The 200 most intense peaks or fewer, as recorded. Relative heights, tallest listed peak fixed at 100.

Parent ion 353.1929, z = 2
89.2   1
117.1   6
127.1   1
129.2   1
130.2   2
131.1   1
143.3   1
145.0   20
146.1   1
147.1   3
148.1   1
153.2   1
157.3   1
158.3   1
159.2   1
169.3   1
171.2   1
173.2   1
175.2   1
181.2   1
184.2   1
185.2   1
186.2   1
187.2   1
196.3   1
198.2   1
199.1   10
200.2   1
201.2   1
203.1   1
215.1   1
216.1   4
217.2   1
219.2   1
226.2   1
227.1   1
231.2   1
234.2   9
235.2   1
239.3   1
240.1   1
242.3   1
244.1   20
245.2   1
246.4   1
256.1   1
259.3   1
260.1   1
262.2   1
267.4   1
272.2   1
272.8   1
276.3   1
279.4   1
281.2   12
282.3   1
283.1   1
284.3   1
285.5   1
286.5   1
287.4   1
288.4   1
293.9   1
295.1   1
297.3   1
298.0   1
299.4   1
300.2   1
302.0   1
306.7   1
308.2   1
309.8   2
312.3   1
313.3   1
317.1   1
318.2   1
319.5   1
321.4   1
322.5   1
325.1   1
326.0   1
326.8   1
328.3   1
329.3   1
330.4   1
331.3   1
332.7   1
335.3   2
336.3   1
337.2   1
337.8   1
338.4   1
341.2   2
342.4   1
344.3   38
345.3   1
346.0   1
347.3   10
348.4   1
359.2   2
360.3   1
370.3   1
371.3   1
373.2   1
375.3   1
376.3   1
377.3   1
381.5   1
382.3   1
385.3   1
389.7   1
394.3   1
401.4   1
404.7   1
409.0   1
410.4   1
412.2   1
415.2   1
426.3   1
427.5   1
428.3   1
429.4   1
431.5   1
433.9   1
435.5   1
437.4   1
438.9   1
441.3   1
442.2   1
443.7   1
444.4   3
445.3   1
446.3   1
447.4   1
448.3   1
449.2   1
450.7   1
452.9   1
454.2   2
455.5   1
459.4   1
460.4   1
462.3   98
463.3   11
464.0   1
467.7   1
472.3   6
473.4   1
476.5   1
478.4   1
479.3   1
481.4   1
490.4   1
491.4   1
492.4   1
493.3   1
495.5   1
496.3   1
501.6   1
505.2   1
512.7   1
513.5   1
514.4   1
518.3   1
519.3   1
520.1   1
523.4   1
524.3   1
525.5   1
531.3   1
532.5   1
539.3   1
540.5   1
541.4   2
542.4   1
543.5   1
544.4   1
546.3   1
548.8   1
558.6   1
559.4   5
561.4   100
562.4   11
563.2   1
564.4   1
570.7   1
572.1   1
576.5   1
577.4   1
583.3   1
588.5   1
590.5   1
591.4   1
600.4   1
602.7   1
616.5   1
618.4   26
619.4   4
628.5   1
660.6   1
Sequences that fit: {"SGVDLSK": "near certain"}
Explained intensity: 85%
Cleavages seen: 6 of 6
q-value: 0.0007
Organism: Butyrivibrio fibrisolvens
Measured neutral mass: 704.371 Da
Fragment ions: a2 = 117.1, b2 = 145.0, y1 = 147.1, y2 = 234.2, b3 = 244.1, y5 2+ = 281.2, precursor-H2O 2+ = 344.3, y3 = 347.3, b4 = 359.2, b4 M+1 = 360.3, y4 = 462.3, y4 M+1 = 463.3, b5 = 472.3, b5 M+1 = 473.4, b6-H2O = 541.4, b6-H2O M+1 = 542.4, b6 = 559.4, y5 = 561.4, y5 M+1 = 562.4, y6 = 618.4, y6 M+1 = 619.4

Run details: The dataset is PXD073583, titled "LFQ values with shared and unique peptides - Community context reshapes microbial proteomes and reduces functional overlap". Recorded for this sample: medium: YCFA medium. Protein digestion was performed with trypsin. Frag. method: CID. Expect fragment mass errors of up to 0.5 m/z.